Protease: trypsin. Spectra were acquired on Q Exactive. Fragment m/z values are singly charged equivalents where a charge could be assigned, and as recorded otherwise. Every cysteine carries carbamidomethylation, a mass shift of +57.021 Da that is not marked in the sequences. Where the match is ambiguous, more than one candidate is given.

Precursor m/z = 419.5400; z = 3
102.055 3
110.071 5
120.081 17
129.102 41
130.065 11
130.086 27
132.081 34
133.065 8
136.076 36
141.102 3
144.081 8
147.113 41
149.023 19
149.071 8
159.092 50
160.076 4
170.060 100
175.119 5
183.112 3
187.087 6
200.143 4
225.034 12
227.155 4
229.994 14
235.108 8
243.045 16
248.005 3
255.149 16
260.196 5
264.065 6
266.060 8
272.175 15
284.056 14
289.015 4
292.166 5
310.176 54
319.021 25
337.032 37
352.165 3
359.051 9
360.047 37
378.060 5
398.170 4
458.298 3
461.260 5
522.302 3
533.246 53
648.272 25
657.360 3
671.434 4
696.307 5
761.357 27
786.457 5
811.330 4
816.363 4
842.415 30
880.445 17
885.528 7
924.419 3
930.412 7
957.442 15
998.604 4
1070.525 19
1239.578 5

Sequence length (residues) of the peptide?
The peptide is 9 residues long.

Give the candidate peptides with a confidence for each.
WIDFRNDYK (99%)

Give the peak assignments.
y1 +K at 147.113; y2 +Y at 310.176; y6 at 842.415; y7 +D at 957.442; y8 +I at 1070.525; y1-H2O at 129.102; y1-NH3 at 130.086; y2-H2O at 292.166; b7-NH3 at 930.412; a2 at 272.175; int DFRN at 533.246; F immonium at 120.081; Y immonium at 136.076; W immonium at 159.092

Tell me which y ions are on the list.
y1, y2, y6, y7 and y8.